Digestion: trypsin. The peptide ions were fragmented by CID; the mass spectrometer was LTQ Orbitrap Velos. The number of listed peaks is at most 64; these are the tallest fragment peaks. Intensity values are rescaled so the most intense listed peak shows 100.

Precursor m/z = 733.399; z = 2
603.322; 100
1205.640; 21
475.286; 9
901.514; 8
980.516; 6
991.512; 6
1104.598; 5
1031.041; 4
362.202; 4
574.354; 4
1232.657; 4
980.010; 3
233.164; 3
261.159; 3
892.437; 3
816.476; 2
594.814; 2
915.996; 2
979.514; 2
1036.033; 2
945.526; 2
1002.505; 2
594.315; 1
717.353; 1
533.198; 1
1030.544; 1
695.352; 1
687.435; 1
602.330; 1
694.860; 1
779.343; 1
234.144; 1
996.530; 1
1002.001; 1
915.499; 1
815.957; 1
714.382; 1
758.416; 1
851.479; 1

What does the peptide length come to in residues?
12 residues in total.

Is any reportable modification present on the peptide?
No, nothing to report.

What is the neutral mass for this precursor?
Result 1464.783 Da; calc: (m/z − 1.00728) × 2.

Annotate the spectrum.
ion	m/z
y10++	603.322
y10	1205.640
y4	475.286
b8	991.512
b9	1104.598
y3	362.202
y5	574.354
b10	1232.657
a2	233.164
b2	261.159
b7	892.437
y7	816.476
y10-NH3++	594.814
y8	945.526
y10-H2O++	594.315
y6	687.435
y2	234.144

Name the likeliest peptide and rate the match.
FLPYEEIVLQSK - 0.99

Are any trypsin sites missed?
It has none.

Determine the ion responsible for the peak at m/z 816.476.
That peak, m/z 816.476, is y7: the last 7 residues (EIVLQSK), charge 1+.